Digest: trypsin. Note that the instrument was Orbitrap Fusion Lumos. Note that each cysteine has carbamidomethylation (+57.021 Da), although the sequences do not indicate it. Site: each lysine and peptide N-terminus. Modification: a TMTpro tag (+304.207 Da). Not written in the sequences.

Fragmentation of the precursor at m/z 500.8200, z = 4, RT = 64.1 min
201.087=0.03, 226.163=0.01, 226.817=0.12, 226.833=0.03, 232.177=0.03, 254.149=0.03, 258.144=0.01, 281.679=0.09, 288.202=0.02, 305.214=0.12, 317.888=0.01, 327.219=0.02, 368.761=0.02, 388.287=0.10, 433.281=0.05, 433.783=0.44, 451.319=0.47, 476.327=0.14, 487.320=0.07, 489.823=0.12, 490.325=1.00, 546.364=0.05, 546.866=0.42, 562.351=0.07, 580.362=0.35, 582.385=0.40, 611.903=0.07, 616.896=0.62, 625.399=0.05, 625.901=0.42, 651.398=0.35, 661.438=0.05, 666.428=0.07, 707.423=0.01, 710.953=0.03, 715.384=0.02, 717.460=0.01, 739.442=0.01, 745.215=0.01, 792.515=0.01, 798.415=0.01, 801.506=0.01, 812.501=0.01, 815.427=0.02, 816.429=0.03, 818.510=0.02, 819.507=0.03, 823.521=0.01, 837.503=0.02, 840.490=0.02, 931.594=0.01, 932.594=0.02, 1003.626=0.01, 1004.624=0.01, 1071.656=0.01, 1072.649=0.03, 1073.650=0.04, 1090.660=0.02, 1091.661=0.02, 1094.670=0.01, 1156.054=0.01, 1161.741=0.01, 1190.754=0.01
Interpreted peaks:
201.09: int(AE)
226.16: y1^2
258.14: int(ASV)
281.68: y2-H2O^2
305.21: cleaved tag
433.78: b2^2
451.32: y1
490.33: b3^2
546.87: b4^2
562.35: y2-H2O
580.36: y2
582.39: b5^2
616.90: b6-H2O^2
625.90: b6^2
651.40: y3
666.43: b7-H2O^2
710.95: b8^2
837.50: y5
First choice: EKIIASVAEK
Estimated confidence: secure, 99%
Share of listed intensity explained: 77%